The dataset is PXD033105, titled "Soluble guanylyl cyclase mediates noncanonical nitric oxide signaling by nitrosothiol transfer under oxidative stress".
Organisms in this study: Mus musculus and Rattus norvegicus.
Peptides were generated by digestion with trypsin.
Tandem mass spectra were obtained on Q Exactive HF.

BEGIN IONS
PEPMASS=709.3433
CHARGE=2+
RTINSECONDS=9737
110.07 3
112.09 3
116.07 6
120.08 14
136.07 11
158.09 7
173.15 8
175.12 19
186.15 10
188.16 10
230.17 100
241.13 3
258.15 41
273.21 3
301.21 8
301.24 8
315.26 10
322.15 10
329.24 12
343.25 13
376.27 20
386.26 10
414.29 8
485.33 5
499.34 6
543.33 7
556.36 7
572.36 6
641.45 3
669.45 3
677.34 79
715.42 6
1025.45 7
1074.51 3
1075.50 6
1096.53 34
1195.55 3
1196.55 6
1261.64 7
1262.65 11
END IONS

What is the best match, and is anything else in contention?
{"[TMT6plex]-VGLGIC[Methylthio]YDM[Oxidation]R": "firm"}

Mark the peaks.
Imm-R-17 = 112.09, Imm-Y = 136.07, y1-17 = 158.09, y1 = 175.12, tag ion = 230.17, y2-64 = 258.15, a1 = 301.24, y2 = 322.15, b1 = 329.24, b2 = 386.26, b3 = 499.34, b4 = 556.36, a5 = 641.45, b5 = 669.45, p-64(2+) = 677.34, y9-64 = 1025.45, b8 = 1096.53

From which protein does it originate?
Omega-amidase NIT2 (Nit2, Q9JHW2, Mus musculus), residues 148 to 157; it is shared, with other genes numbering 1.

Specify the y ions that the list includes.
y1 and y2.

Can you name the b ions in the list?
b1, b2, b3, b4, b5 and b8.